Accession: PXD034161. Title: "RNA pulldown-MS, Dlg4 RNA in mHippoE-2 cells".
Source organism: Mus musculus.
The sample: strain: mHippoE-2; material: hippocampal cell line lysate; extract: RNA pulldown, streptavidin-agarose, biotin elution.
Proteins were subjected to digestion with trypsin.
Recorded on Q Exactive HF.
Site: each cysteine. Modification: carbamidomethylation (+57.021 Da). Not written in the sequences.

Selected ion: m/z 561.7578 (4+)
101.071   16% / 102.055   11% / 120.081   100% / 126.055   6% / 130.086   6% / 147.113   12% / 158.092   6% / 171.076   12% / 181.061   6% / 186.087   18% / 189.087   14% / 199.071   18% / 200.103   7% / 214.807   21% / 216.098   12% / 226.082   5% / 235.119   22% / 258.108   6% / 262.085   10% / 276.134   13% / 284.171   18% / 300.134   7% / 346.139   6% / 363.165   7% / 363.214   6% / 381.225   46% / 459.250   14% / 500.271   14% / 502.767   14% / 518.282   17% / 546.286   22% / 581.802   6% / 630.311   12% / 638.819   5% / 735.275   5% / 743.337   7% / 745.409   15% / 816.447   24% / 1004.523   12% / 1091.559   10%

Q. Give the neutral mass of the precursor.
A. 2243.002 Da, obtained as 4 × (m/z − 1.00728).

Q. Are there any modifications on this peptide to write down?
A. Yes (oxidation on M6).

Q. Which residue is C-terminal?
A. The residue is lysine (K).

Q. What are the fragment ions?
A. 147.113 y1, 284.171 y2, 381.225 y3, 518.282 y4, 745.409 y6, 816.447 y7, 459.250 y8^2+, 1004.523 y9, 502.767 y9^2+, 1091.559 y10, 546.286 y10^2+, 581.802 y11^2+, 638.819 y12^2+, 130.086 y1-17, 363.214 y3-18, 500.271 y4-18, 630.311 y12-17^2+, 199.071 b2-18, 346.139 b3-18, 735.275 b6-18, 102.055 a1, 189.087 a2, 158.092 internal NA-28, 186.087 internal NA, 216.098 internal SQ, 235.119 internal HP, 262.085 internal NM(ox), 276.134 internal FQ, 363.165 internal SFQ, 101.071 imm. Q, 120.081 imm. F

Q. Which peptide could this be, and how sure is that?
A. ESFQNM(ox)SQNASSTANIHPHK (very strong, 99%)

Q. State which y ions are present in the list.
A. y1, y2, y3, y4, y6, y7, y8, y9, y10, y11 and y12.

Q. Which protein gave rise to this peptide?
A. Rho GTPase-activating protein 21 (Arhgap21, Q6DFV3), residues 1913 to 1932.